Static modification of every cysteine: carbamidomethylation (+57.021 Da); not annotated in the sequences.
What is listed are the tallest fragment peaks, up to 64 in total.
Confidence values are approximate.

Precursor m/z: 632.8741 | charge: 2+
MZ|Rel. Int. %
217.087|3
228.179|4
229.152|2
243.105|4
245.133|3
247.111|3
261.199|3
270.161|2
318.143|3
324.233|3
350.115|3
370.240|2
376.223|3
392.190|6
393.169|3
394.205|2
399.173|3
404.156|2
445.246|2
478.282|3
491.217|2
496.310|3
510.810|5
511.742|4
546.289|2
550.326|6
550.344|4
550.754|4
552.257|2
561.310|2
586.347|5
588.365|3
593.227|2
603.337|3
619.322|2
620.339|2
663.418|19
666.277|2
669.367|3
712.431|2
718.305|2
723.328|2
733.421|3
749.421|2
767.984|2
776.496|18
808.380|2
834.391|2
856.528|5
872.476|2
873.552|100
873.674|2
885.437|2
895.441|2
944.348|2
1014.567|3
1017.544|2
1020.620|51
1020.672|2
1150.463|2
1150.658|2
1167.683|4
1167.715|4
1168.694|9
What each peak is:
* 550.326 = y4
* 663.418 = y5 +L
* 776.496 = y6 +I
* 873.552 = y7 +P
* 1020.620 = y8 +F
* 510.810 = y8^2+
* 1167.683 = y9 +F
* 245.133 = b2 +PF
* 392.190 = b3 +F
* 370.240 = y3-NH3
* 856.528 = y7-NH3
* 1150.658 = y9-NH3
* 376.223 = int. LYV
ID: PFFPILYVIR - very high
Mods: none
Formula: C66H97N13O12
Mass error: -3.4 ppm
Intensity explained: 62%
Backbone bonds with an ion: 6 of 9
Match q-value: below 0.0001
Protein: Protein transport protein Sec24A (SEC24A, O95486)
Residues: 1047-1056
Stretches of unproven order: Y7-R10

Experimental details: The specimen is from Homo sapiens. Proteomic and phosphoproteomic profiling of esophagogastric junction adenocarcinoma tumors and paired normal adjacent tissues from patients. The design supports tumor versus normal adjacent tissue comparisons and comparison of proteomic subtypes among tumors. The sample: material: esophagogastric junction tissue. Proteolysis was carried out with trypsin. Acquisition instrument: autoflex.